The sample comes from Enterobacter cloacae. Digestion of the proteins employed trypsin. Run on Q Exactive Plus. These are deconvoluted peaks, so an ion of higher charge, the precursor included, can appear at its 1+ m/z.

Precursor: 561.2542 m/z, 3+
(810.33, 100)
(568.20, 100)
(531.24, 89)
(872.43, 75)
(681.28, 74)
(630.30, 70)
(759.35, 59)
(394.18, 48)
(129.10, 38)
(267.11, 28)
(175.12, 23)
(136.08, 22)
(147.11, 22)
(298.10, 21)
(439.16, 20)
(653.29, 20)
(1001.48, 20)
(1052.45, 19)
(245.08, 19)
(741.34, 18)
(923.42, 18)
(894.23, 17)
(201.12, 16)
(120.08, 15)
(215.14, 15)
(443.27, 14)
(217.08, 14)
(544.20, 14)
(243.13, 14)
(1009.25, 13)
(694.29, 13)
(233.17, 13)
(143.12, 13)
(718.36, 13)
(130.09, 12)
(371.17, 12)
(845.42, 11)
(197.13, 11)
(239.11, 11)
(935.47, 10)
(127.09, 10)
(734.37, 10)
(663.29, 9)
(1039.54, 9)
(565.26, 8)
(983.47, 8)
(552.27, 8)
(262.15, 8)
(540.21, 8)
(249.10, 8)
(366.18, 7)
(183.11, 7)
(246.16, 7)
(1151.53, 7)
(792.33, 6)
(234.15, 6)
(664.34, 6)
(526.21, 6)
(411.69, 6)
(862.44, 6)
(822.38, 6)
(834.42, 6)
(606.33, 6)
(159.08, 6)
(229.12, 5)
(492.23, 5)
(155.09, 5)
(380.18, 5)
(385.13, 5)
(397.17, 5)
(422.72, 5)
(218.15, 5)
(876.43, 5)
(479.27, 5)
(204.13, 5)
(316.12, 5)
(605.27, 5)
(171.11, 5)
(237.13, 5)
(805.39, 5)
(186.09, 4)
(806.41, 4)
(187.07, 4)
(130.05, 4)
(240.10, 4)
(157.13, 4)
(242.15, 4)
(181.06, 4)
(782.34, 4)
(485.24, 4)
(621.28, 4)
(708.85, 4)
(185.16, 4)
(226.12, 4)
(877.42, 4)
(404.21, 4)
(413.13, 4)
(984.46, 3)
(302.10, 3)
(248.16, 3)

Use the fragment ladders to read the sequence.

The precursor at m/z 561.2542 with charge 3+ has a neutral mass of 1680.741 Da.

y-ion series, C-terminus onward, starting at 19.018 (water plus a proton):
y1 147.11: +128.09 = K
y2 234.15: +87.04 = S
y3 394.18: +160.03 = C(+57.02)
y4 531.24: +137.06 = H
y5 630.30: +99.06 = V
y6 759.35: +129.05 = E
y7 872.43: +113.08 = L/I
y8 1001.48: +129.05 = E
Delta (MH+ - last y): 680.27 = residues left unassigned

b series (read from the N-terminus; start 1.007, a proton):
b2 267.11: +266.10 = a gap that fits E + H (order open)
b4 439.16: +172.05 = a gap that fits D + G (order open)
b5 568.20: +129.04 = E
b6 681.28: +113.08 = L/I
b7 810.33: +129.05 = E
b8 923.42: +113.09 = L/I
b9 1052.45: +129.03 = E
b10 1151.53: +99.08 = V

Sequence with mass gaps: (266.10 Da)(172.05 Da)ELELEVHC[+57.0215]SK. Each L may be isoleucine.

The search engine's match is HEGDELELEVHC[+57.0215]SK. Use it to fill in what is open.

- HE: calculated 266.102, observed 266.10
- GD: calculated 172.048, observed 172.05
The peptide's calculated mass is 1680.741 Da.

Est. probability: 0.99
Peak assignments:
ion	m/z
y1	147.11
y2	234.15
y3	394.18
y4	531.24
y5	630.30
y6	759.35
y7	872.43
y8	1001.48
b2	267.11
b4	439.16
b5	568.20
b6	681.28
b7	810.33
b8	923.42
b9	1052.45
b10	1151.53
y1-H2O	129.10
y1-NH3	130.09
y6-H2O	741.34
y6-H2O^2	371.17
y8-H2O	983.47
y8-H2O^2	492.23
b2-H2O	249.10
a2	239.11
a5	540.21
a6	653.29
internal-EG-CO	159.08
internal-EG	187.07
internal-EV-CO	201.12
internal-EL-CO	215.14
internal-DE-CO	217.08
internal-EV	229.12
internal-VH	237.13
internal-EL	243.13
internal-DE	245.08
internal-HC[+57.0215]	298.10
internal-EGD	302.10
internal-EVH	366.18
internal-VHC[+57.0215]	397.17
internal-LEVH	479.27
internal-EVHC[+57.0215]	526.21